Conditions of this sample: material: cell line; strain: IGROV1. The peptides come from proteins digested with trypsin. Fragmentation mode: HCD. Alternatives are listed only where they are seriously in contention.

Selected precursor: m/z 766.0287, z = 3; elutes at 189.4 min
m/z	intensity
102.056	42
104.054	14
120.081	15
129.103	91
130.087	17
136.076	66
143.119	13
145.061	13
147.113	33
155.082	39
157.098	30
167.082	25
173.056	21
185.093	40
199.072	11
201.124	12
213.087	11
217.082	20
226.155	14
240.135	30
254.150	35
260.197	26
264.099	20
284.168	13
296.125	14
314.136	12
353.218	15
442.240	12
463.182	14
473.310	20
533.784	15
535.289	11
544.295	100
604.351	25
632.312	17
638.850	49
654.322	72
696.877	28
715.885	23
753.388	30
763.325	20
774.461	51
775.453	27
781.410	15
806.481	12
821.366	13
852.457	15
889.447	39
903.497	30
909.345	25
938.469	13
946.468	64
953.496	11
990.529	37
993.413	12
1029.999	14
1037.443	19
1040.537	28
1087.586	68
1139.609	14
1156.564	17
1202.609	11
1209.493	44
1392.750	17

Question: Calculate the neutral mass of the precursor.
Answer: 2295.064 Da, the result of (m/z minus 1.00728) times 3.

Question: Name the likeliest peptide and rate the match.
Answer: [Carbamyl]-EKPSYDTETDPSEGLMNVLK, 99%

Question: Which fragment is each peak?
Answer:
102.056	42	imm(E)
104.054	14	imm(M)
120.081	15	?
129.103	91	y1-H2O
130.087	17	y1-NH3
136.076	66	imm(Y)
143.119	13	?
145.061	13	a1
147.113	33	y1
155.082	39	?
157.098	30	?
167.082	25	?
173.056	21	b1
185.093	40	?
199.072	11	?
201.124	12	?
213.087	11	?
217.082	20	?
226.155	14	?
240.135	30	?
254.150	35	?
260.197	26	y2
264.099	20	?
284.168	13	?
296.125	14	internal TDP-H2O
314.136	12	internal TDP
353.218	15	?
442.240	12	?
463.182	14	internal PSYD
473.310	20	y4
533.784	15	?
535.289	11	y10-H2O(2+)
544.295	100	y10(2+)
604.351	25	y5
632.312	17	?
638.850	49	?
654.322	72	?
696.877	28	?
715.885	23	?
753.388	30	?
763.325	20	b6
774.461	51	y7
775.453	27	?
781.410	15	?
806.481	12	?
821.366	13	?
852.457	15	?
889.447	39	?
903.497	30	y8
909.345	25	?
938.469	13	?
946.468	64	?
953.496	11	?
990.529	37	y9
993.413	12	b8
1029.999	14	?
1037.443	19	?
1040.537	28	?
1087.586	68	y10
1139.609	14	?
1156.564	17	?
1202.609	11	y11
1209.493	44	b10
1392.750	17	?